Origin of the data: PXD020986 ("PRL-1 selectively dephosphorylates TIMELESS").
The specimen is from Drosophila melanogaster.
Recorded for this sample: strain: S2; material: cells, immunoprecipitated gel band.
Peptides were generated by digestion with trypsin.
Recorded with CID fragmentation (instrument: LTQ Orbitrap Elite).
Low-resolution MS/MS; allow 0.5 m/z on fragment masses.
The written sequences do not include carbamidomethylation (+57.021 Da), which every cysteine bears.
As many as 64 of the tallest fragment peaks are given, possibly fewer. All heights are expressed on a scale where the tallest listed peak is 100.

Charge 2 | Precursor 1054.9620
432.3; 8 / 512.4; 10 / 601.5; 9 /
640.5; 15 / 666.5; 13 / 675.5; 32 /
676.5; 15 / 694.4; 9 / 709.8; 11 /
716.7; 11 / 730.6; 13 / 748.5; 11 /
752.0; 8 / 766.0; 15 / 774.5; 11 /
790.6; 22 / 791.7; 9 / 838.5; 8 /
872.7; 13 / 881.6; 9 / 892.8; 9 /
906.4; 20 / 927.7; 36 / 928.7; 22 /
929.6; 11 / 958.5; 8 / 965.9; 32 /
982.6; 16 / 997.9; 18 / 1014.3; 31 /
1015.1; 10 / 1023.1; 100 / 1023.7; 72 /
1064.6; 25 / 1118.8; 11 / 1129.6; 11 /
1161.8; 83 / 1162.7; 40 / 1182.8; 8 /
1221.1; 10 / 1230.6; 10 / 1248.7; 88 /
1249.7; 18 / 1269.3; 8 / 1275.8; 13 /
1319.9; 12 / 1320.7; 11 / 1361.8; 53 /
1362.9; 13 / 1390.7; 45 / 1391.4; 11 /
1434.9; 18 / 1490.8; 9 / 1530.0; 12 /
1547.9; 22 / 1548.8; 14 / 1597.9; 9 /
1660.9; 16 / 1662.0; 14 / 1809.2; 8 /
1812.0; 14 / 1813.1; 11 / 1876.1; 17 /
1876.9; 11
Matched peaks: 432.3 (b4-NH3); 512.4 (y4); 601.5 (b6-H2O); 675.5 (y5); 676.5 (y5 isotope); 730.6 (b7-H2O); 748.5 (b7); 774.5 (y13^2); 790.6 (y6); 791.7 (y6 isotope); 927.7 (y7); 928.7 (y7 isotope); 997.9 (y17^2); 1064.6 (y8); 1161.8 (y9); 1162.7 (y9 isotope); 1182.8 (b11); 1248.7 (y10); 1249.7 (y10 isotope); 1319.9 (b12); 1320.7 (b12 isotope); 1361.8 (y11); 1362.9 (y11 isotope); 1434.9 (b13); 1490.8 (y12); 1547.9 (y13); 1548.8 (y13 isotope); 1597.9 (b14); 1660.9 (y14); 1662.0 (y14 isotope); 1876.1 (b16); 1876.9 (b16 isotope)
Best candidate: DSVM(+15.99)LGEISPHHDYYDSK
Certainty: 99%
Mods: oxidation on M4 | Monoisotopic mass: 2107.9157 Da | Precursor error: -3.0 ppm | Matched intensity: 54% | Backbone bonds with an ion: 13 of 17 | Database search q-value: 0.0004 | From protein: Period circadian protein (per, P07663) | Protein positions: 588-605 | Species: Drosophila melanogaster | Precursor neutral mass: 2107.909 Da